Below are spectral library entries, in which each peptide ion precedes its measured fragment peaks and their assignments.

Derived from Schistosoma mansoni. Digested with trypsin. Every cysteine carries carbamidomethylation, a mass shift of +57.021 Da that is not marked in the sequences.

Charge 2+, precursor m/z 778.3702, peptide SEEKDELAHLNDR
```
110.071 = 5 immonium H
129.102 = 41
147.113 = 2
154.050 = 2
171.077 = 3
175.119 = 30 y1
189.087 = 15 a2
217.082 = 18 b2
226.119 = 2
240.134 = 26 internal-EK-H2O
258.146 = 5 internal-EK
290.146 = 2 y2
303.526 = 3
322.188 = 2 internal-LAH
346.126 = 7 b3
355.163 = 2 internal-EKD-H2O
358.162 = 2 internal-DEL
373.173 = 3 internal-EKD
387.163 = 3 y3-NH3
394.510 = 2
394.569 = 3
394.613 = 7
394.643 = 5
404.188 = 12 y3
474.220 = 2 b4
480.220 = 2 internal-HLND
484.204 = 3
502.215 = 2 internal-EEKD
517.273 = 20 y4
562.451 = 1
571.240 = 8 b5-H2O
589.249 = 13 b5
605.815 = 7 y10++
654.332 = 54 y5
661.329 = 3 y11-H2O++
670.337 = 2 y11++
708.342 = 2 y6-NH3
714.335 = 3
718.292 = 6 b6
725.371 = 71 y6
760.399 = 2
761.381 = 10
769.374 = 2 precursor-H2O++
769.865 = 2 precursor-NH3++
818.967 = 2
831.377 = 7 b7
838.454 = 50 y7
890.539 = 2
902.411 = 3 b8
909.416 = 2
949.493 = 3 y8-H2O
967.497 = 50 y8
979.906 = 2
1065.501 = 4 y9-NH3
1082.525 = 100 y9
1116.089 = 3
1136.183 = 3
1152.552 = 8 b10
1183.587 = 2
1210.610 = 16 y10
1339.661 = 7 y11
1381.620 = 4 b12
1578.304 = 18
1578.572 = 16
```
Reliability: almost certain

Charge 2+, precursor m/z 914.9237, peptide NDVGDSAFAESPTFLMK
```
129.102 = 13 y1-H2O
130.086 = 5 y1-NH3
136.076 = 4
138.055 = 3
147.113 = 18 y1
181.097 = 3 internal-PT-H2O
184.072 = 12
185.056 = 6
187.108 = 6
199.108 = 3 internal-PT
202.082 = 25 a2
212.066 = 4 b2-H2O
213.051 = 4 b2-NH3
219.113 = 4 internal-AF
230.077 = 100 b2
256.093 = 6
260.088 = 3 internal-GDS
270.108 = 11
272.124 = 11 internal-DVG
278.153 = 17 y2
284.124 = 7
294.108 = 6
301.150 = 6 a3
311.135 = 6 b3-H2O
312.118 = 13 b3-NH3
313.114 = 6
328.166 = 7 internal-PTF-H2O
329.146 = 46 b3
346.176 = 13 internal-PTF
386.168 = 3 b4
391.237 = 16 y3
392.686 = 7
431.266 = 5
435.186 = 3 internal-FAES
459.261 = 13 internal-PTFL
466.158 = 4
484.167 = 4 b5-NH3
496.276 = 3
501.194 = 4 b5
518.296 = 4
538.305 = 18 y4
544.241 = 3
546.294 = 6
590.299 = 5 internal-PTFLM
614.243 = 3
649.339 = 3
677.332 = 3
718.393 = 3 y6-H2O
736.406 = 68 y6
739.265 = 3
755.466 = 3
823.438 = 69 y7
875.427 = 3
934.471 = 8 y8-H2O
952.483 = 40 y8
1023.519 = 72 y9
1170.588 = 77 y10
1241.615 = 22 y11
1277.652 = 3
1328.658 = 27 y12
1443.675 = 7 y13
1500.705 = 56 y14
1570.626 = 4
1570.868 = 27
```
Reliability: almost certain

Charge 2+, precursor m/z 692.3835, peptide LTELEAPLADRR
```
99.769 = 5
101.071 = 6
102.055 = 12 immonium E
110.072 = 25
112.087 = 11 immonium R-NH3
129.066 = 5
129.102 = 14
136.076 = 29
142.123 = 5
147.112 = 12
158.092 = 6 y1-NH3
169.133 = 9
175.119 = 85 y1
187.144 = 14 a2
197.128 = 50 b2-H2O
199.531 = 12
199.544 = 6
213.087 = 5 internal-TE-H2O
215.139 = 30 b2
225.123 = 5 internal-EL-H2O
231.097 = 9 internal-TE
235.144 = 10
239.154 = 8
243.134 = 17 internal-EL
260.140 = 5
263.139 = 6
271.188 = 8
313.210 = 17 y2-H2O
314.171 = 9 internal-LEA
314.192 = 8 y2-NH3
326.171 = 49 b3-H2O
331.220 = 100 y2
344.181 = 32 b3
354.168 = 6
397.207 = 35 internal-PLAD
400.234 = 5
457.265 = 8 b4
468.245 = 12
473.223 = 5 internal-TELE
520.795 = 5 y9++
526.248 = 7
544.262 = 8
571.322 = 9
624.342 = 5
635.838 = 5 y11++
639.333 = 8 b6-H2O
659.298 = 5
660.303 = 8
667.391 = 17
709.411 = 18 y6-H2O
710.395 = 46 y6-NH3
727.421 = 25 y6
753.388 = 5
780.445 = 8 y7-H2O
781.431 = 24 y7-NH3
798.458 = 19 y7
824.738 = 5
867.467 = 7
909.489 = 11 y8-H2O
910.474 = 25 y8-NH3
927.499 = 6 y8
952.558 = 7
1023.552 = 8 y9-NH3
1345.709 = 7
```
Reliability: almost certain